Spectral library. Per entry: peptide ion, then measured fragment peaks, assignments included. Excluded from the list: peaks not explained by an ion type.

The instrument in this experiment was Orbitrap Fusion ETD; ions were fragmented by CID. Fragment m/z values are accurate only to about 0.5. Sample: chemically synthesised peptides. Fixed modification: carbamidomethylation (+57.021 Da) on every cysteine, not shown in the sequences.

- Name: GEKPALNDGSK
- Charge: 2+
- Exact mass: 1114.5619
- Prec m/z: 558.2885
       idx        m/z     Height      label
         1      291.1          9         y3
         2      297.1          5     b3-H2O
         3      315.0          3         b3
         4      394.2          2     b4-H2O
         5      412.1          4         b4
         6      465.3         24 y9++ or b5-H2O
         7      520.1          5         y5
         8      549.0         28 precursor-H2O++
         9      633.3          3         y6
        10      687.3         14     y7-NH3
        11      704.3          4         y7
        12      784.3          3     y8-NH3
        13      801.3        100         y8
        14      802.3         24 y8 isotope
        15      825.3         11         b8
        16      826.3          3 b8 isotope
Estimated confidence: confident

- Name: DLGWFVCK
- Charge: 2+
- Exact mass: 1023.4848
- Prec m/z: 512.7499
       idx        m/z     Height      label
         1      201.0         24         a2
         2      229.0         21         b2
         3      286.1         14         b3
         4      399.2         39       y6++
         5      472.1         23         b4
         6      503.5        100 precursor-H2O++
         7      553.2         42         y4
         8      796.3         60         y6
         9      797.3         21 y6 isotope
        10      878.3         14         b7
Estimated confidence: fairly confident

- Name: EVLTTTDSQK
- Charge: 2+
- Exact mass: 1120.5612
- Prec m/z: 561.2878
       idx        m/z     Height      label
         1      201.1          8         a2
         2      229.1         12         b2
         3      324.1         20     b3-H2O
         4      342.1          8         b3
         5      362.1          9         y3
         6      425.2         53     b4-H2O
         7      426.2          6 b4-H2O isotope
         8      438.3          6   y8-H2O++
         9      443.2          6         b4
        10      447.4         33       y8++
        11      477.2         15         y4
        12      526.2         10     b5-H2O
        13      552.3        100 precursor-H2O++
        14      578.2         41         y5
        15      579.2          4 y5 isotope
        16      627.4          4     b6-H2O
        17      679.2         92         y6
        18      680.2         15 y6 isotope
        19      763.3          6     y7-NH3
        20      780.3         75         y7
        21      781.3         15 y7 isotope
        22      893.3         45         y8
        23      894.4         10 y8 isotope
Estimated confidence: confident

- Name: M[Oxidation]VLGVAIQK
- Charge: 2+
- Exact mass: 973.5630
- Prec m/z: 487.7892
       idx        m/z     Height      label
         1      219.1         33         a2
         2      247.1         36         b2
         3      360.2         44         b3
         4      361.1         12 b3 isotope
         5      417.2          7         b4
         6      459.4         63         y4
         7      460.3         18 y4 isotope
         8      478.6         52 precursor-H2O++
         9      516.2         12         b5
        10      615.3         75         y6
        11      616.3         22 y6 isotope
        12      728.3        100         y7
        13      729.4         27 y7 isotope
        14      828.4         10         b8
Estimated confidence: confident